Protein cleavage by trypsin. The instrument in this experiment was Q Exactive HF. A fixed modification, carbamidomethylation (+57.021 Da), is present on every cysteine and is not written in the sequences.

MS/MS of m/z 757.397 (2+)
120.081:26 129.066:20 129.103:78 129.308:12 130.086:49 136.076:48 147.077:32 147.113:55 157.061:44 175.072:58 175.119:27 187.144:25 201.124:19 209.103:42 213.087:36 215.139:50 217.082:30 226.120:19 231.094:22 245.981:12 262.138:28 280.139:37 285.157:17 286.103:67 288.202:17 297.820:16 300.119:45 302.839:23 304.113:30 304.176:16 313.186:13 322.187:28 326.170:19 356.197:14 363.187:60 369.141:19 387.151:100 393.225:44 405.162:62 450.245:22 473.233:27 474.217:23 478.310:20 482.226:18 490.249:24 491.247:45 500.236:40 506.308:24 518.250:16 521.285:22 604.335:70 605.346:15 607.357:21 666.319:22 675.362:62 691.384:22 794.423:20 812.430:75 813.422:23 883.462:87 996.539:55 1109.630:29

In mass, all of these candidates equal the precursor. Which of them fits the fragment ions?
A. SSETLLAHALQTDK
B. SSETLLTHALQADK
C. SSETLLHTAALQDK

A - SSETLLAHALQTDK. b and y ions with a match: 14 for A, 9 for B and 9 for C.

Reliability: 0.99
Ion assignments: 129.103 = y1-H2O; 130.086 = y1-NH3; 147.077 = a2; 147.113 = y1; 157.061 = b2-H2O; 175.072 = b2; 187.144 = TL-CO internal; 209.103 = AH internal; 215.139 = TL internal; 217.082 = SE internal; 262.138 = y2; 280.139 = AHA internal; 286.103 = b3-H2O; 304.113 = b3; 313.186 = ALQ internal; 322.187 = LAH internal; 363.187 = y3; 387.151 = b4-H2O; 393.225 = LAHA internal; 405.162 = b4; 450.245 = HALQ internal; 473.233 = y4-H2O; 474.217 = y4-NH3; 490.249 = a5; 491.247 = y4; 500.236 = b5-H2O; 518.250 = b5; 604.335 = y5; 675.362 = y6; 794.423 = y7-H2O; 812.430 = y7; 883.462 = y8; 996.539 = y9; 1109.630 = y10